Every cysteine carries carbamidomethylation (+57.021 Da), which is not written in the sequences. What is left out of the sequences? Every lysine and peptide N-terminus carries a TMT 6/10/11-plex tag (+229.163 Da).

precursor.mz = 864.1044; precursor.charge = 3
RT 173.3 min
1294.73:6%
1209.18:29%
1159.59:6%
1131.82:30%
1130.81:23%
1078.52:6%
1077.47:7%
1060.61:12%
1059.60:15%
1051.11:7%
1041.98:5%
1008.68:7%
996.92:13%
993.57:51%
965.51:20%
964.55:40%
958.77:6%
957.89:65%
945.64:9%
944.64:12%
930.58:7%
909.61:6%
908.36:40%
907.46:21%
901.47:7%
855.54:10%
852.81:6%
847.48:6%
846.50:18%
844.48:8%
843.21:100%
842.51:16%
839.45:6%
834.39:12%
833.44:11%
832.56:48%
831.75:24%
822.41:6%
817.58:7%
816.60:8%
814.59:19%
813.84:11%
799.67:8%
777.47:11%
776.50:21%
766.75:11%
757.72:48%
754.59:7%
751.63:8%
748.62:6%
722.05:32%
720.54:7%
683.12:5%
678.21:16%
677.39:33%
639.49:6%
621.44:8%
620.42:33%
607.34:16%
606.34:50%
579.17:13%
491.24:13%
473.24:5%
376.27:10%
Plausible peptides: {"AATFPVQDPASGAALGMVADCGVR": "99%"}
Mods: only the fixed ones; Elemental formula: C108[13C]4H181N30[15N]O35S2; Calculated monoisotopic mass: 2589.2882 Da; Mass error: +1.2 ppm; Matched intensity: 51%; Bonds covered: 13 of 23; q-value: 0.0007; Organism: Homo sapiens; Specificity: one end was not made by the enzyme; Residues whose order the peaks leave open: A1-F4, P5-V6, P9-A13, G22-R24
What each peak is:
ion	m/z
b18^2	957.89
y5	606.34
b14^2	757.72
y9	964.55
b17^2	908.36
y6	677.39
b4	620.42
b13^2	722.05
b21^2	1130.81
y8	907.46
y7	776.50
y9 13C	965.51
b16^2	842.51
y5 13C	607.34
y6 13C	678.21
b8 or y21^2	1059.60
y4	491.24
b7	944.64
y7 13C	777.47
b15^2	813.84
y16^2	766.75
b6	816.60
b4 13C	621.44
y10	1077.47
b14-H2O^2	748.62

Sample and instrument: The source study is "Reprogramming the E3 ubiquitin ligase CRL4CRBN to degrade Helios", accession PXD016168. The sample was sourced from Homo sapiens. Sample details: run type: fraction series; strain: Jurkat; material: cells; health: T-cell acute lymphoblastic leukemia cell line; time: 4 hours; tmt channels: vehicle (DMSO) x3, ALV1 1 µM, ALV2 1 µM; fraction: 13. Proteins were digested with trypsin. MS/MS on Orbitrap Fusion Lumos, fragmentation by CID. Fragment tolerance: 0.5 m/z.